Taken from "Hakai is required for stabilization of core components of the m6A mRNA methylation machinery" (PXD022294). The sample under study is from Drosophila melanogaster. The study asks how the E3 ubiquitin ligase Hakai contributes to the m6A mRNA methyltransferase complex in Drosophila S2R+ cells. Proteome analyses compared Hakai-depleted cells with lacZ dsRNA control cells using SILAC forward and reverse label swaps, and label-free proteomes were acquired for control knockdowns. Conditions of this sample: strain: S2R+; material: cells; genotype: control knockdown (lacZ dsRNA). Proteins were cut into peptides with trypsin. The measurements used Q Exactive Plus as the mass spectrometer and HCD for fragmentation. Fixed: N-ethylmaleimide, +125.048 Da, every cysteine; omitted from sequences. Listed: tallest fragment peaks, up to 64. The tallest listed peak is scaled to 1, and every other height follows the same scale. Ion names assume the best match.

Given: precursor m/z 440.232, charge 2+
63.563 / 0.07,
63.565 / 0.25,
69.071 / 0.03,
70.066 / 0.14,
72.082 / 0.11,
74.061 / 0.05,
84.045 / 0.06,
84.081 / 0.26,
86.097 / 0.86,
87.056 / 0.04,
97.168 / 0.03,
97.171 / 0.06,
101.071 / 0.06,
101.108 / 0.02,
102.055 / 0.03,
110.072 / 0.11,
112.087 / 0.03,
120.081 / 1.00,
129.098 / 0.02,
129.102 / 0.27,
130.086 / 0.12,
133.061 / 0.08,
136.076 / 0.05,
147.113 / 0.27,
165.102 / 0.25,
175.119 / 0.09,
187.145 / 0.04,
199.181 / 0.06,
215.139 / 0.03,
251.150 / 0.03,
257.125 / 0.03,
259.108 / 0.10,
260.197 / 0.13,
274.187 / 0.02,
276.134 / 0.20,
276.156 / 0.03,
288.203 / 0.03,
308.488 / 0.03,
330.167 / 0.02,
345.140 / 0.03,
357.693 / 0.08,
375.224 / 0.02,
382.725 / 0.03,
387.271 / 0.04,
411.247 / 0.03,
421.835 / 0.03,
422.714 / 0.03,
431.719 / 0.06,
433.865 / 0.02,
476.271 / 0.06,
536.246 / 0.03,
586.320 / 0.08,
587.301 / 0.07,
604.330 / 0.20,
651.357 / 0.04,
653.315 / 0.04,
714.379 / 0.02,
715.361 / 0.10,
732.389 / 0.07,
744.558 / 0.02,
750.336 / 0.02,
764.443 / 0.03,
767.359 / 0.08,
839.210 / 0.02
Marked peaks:
147.113  y1 +K
260.197  y2 +L
476.271  y4 +SE
604.330  y5 +Q
732.389  y6 +Q
276.134  b2 +FQ
129.102  y1-H2O
130.086  y1-NH3
586.320  y5-H2O
587.301  y5-NH3
714.379  y6-H2O
715.361  y6-NH3
357.693  y6-H2O^2+
259.108  b2-NH3
431.719  prec-NH3^2+
257.125  internal QQ
330.167  internal SEL
345.140  internal QSE
84.045  imm E-H2O
84.081  imm K-NH3
86.097  imm L/I
101.071  imm Q
101.108  imm K
102.055  imm E
120.081  imm F
First choice: FQQSELK [firm, 99%]
Mods: none | Elemental formula: C39H62N10O13 | Calculated mass: 878.4498 Da | Explained intensity: 66% | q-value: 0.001 | From protein: Kinesin-like protein Klp61F (Klp61F, P46863) | Taxon: Drosophila melanogaster | Neutral mass: 878.449 Da | Residues the ladder does not order: S4-E5